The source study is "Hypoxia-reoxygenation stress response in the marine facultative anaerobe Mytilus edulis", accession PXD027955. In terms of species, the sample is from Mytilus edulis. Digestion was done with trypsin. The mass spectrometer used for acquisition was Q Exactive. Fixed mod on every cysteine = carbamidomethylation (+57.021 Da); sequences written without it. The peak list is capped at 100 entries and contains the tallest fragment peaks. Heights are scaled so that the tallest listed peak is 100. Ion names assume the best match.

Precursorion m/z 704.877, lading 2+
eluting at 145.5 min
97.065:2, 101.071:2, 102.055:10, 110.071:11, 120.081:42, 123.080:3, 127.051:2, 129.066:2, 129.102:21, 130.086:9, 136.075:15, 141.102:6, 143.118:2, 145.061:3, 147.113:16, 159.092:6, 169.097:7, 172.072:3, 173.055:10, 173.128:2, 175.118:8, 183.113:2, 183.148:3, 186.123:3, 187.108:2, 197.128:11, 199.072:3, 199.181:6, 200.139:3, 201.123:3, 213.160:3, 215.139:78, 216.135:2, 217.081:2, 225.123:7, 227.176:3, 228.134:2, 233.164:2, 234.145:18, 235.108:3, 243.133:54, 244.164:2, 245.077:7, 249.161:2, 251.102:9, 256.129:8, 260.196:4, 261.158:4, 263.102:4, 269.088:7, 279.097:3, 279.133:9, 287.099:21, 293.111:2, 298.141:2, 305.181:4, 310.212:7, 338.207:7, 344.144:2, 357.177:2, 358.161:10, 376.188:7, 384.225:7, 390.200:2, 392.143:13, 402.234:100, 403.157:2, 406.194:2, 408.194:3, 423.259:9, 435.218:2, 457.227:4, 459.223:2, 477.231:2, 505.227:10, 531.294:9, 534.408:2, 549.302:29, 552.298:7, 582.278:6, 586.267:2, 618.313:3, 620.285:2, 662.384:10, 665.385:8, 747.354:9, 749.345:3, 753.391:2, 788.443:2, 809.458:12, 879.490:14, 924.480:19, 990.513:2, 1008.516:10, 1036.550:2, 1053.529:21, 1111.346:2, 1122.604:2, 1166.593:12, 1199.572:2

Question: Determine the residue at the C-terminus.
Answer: Lysine [K].

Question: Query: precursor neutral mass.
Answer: 1407.739 Da, which is the difference m/z − 1.00728 multiplied by 2.

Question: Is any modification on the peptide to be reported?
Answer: No.

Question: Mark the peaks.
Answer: y1 = 147.113 | y2 = 234.145 | y3 = 305.181 | y4 = 402.234 | y5 = 549.302 | y6 = 662.384 | y7 = 809.458 | y8 = 924.480 | y9 = 1053.529 | b2 = 243.133 | b6 = 747.354 | y1-H2O = 129.102 | y1-NH3 = 130.086 | y2-H2O = 216.135 | y4-H2O = 384.225 | y5-H2O = 531.294 | b2-H2O = 225.123 | b3-H2O = 338.207 | b5-H2O = 582.278 | a1 = 102.055 | a2 = 215.139 | internal-PA-CO = 141.102 | internal-PA = 169.097 | internal-LI-CO = 199.181 | internal-ED-CO = 217.081 | internal-LI = 227.176 | internal-FL-CO = 233.164 | internal-DF-CO = 235.108 | internal-ED = 245.077 | internal-PAS = 256.129 | internal-FL = 261.158 | internal-DF = 263.102 | internal-IED = 358.161 | internal-DFL = 376.188 | internal-EDF = 392.143 | internal-IEDF = 505.227 | immonium F = 120.081

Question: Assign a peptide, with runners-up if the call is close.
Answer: ELIEDFLFPASK
Match confidence: highly likely, 90%
Alternatives: none found

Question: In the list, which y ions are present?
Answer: y1, y2, y3, y4, y5, y6, y7, y8 and y9.